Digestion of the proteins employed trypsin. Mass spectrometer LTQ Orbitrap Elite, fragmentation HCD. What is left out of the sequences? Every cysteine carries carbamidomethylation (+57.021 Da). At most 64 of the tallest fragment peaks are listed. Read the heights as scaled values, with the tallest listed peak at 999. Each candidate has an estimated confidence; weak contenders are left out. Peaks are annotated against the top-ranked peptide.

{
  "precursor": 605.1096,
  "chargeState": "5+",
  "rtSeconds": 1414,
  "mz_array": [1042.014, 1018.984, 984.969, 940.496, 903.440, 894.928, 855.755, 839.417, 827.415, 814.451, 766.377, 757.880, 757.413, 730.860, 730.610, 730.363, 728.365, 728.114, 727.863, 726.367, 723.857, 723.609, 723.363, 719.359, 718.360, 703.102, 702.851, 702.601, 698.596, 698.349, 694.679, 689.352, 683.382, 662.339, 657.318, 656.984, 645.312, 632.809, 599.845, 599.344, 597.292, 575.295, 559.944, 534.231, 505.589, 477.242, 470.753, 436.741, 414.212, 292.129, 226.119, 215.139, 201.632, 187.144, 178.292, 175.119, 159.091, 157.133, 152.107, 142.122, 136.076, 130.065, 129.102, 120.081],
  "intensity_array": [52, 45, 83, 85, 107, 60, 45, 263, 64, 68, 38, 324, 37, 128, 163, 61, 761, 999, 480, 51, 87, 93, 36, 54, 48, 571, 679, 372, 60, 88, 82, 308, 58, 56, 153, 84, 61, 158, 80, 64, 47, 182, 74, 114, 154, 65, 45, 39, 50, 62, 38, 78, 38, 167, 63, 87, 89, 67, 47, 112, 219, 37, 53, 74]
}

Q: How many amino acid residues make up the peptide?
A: 24 residues in total.

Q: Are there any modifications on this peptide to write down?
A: None to report.

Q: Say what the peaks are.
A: y1 at 175.119, y3^2+ at 201.632, y5 at 662.339, y7^2+ at 436.741, y9^2+ at 575.295, y10^2+ at 632.809, y11^2+ at 689.352, y12^2+ at 757.880, y12^3+ at 505.589, y13^2+ at 839.417, y13^3+ at 559.944, y14^2+ at 903.440, y15^2+ at 984.969, y15^3+ at 656.984, y16^3+ at 694.679, y17^3+ at 718.360, b2 at 215.139, b6 at 683.382, b8 at 940.496, b8^2+ at 470.753, y5-NH3 at 645.312, y6-H2O at 757.413, y14-NH3^2+ at 894.928, a2 at 187.144, int YHI at 414.212, imm Y at 136.076, imm W at 159.091, y15^3+ isotope at 657.318

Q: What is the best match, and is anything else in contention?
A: LTSRPQWALYQYHIDYNPLMEARR
Estimated probability: 99%

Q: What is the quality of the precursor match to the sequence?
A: The theoretical m/z is 605.1089, which gives an error of +1.2 ppm.